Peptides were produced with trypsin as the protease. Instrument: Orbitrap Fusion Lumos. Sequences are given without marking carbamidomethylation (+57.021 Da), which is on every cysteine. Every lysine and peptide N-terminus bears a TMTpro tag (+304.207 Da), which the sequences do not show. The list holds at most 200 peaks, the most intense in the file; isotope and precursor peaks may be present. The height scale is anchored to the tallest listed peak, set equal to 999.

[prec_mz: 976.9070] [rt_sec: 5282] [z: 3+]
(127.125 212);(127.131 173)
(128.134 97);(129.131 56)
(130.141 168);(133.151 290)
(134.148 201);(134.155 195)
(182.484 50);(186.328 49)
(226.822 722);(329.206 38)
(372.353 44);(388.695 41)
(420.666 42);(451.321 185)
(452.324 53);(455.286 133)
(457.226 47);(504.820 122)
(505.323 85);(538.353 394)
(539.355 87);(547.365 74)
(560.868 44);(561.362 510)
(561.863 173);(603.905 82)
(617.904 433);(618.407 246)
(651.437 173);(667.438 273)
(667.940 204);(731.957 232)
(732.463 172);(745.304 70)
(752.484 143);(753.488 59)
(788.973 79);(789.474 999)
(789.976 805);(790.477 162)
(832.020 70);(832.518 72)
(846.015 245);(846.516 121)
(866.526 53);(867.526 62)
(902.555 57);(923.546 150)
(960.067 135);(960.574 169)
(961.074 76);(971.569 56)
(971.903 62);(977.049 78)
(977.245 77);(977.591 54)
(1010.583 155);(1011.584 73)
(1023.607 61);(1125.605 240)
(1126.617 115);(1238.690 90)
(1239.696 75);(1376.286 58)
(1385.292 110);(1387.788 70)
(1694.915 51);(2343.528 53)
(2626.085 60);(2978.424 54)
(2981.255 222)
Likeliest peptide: GKDVLIVEDIIDSGNTLSK
Match probability: 99%
Monoisotopic mass: 2927.7001 Da; Share of listed intensity explained: 78%; Cleavages seen: 16 of 18; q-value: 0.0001; Precursor neutral mass: 2927.699 Da; Residues whose order the peaks leave open: G1-D3
Ions assigned: 127.125 (reporter), 127.131 (reporter), 128.134 (reporter), 129.131 (reporter), 130.141 (reporter), 133.151 (reporter), 134.148 (reporter), 134.155 (reporter), 451.321 (y1), 452.324 (y1 M+1), 455.286 (b3^2+), 457.226 (int IVED), 504.820 (b4^2+), 505.323 (b4^2+ M+1), 538.353 (y2), 539.355 (y2 M+1), 561.362 (b5^2+), 561.863 (b5^2+ M+1), 617.904 (b6^2+), 618.407 (b6^2+ M+1), 651.437 (y3), 667.438 (b7^2+), 667.940 (b7^2+ M+1), 731.957 (b8^2+), 732.463 (b8^2+ M+1), 752.484 (y4), 753.488 (y4 M+1), 789.474 (b9^2+), 789.976 (b9^2+ M+1), 790.477 (b9^2+ M+2), 846.015 (b10^2+), 846.516 (b10^2+ M+1), 866.526 (y5), 902.555 (b11^2+), 923.546 (y6), 960.067 (b12^2+), 960.574 (b12^2+ M+1), 961.074 (b12^2+ M+2), 1010.583 (y7), 1011.584 (y7 M+1), 1125.605 (y8), 1126.617 (y8 M+1), 1238.690 (y9), 1239.696 (y9 M+1), 1694.915 (y13)